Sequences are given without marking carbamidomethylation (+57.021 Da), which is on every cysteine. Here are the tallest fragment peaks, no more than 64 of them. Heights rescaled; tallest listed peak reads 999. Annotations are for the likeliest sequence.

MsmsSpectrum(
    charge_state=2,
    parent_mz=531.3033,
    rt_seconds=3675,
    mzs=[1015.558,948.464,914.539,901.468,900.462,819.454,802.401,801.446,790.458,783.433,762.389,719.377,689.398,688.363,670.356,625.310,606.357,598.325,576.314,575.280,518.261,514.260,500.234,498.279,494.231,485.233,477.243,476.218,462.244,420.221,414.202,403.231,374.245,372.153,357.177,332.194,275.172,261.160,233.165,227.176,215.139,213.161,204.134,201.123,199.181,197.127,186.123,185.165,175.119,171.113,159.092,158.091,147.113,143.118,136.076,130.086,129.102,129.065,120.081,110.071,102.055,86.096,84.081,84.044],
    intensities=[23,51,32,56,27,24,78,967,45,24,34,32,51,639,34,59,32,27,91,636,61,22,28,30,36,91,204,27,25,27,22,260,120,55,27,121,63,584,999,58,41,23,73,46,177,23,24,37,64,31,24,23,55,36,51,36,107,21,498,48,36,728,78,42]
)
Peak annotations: 147.113 y1, 204.134 y2, 275.172 y3, 332.194 y4, 403.231 y5, 518.261 y6, 575.280 y7, 688.363 y8, 801.446 y9, 914.539 y10, 261.160 b2, 374.245 b3, 129.102 y1-H2O, 130.086 y1-NH3, 186.123 y2-H2O, 670.356 y8-H2O, 783.433 y9-H2O, 233.165 a2, 129.065 internal-AG, 143.118 internal-IG-CO, 171.113 internal-IG, 199.181 internal-II-CO, 227.176 internal-II, 357.177 internal-IGDA, 84.081 K-NH3 immonium, 86.096 L/I immonium, 120.081 F immonium
Best hit: FIIIGDAGAGK
Reliability: 99%
PTMs: none
Calculated mass: 1060.5917 Da
Mass error: +0.3 ppm
Protein match: Ras family protein (TGME49_257340, A0A125YZS9)

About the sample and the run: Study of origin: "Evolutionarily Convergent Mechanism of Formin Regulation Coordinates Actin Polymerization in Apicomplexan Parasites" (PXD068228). Organism of origin: Toxoplasma gondii ME49. Sample details: strain: ME49; extract: in-gel tryptic digest. Digestion: trypsin. MS/MS acquired on Orbitrap Eclipse.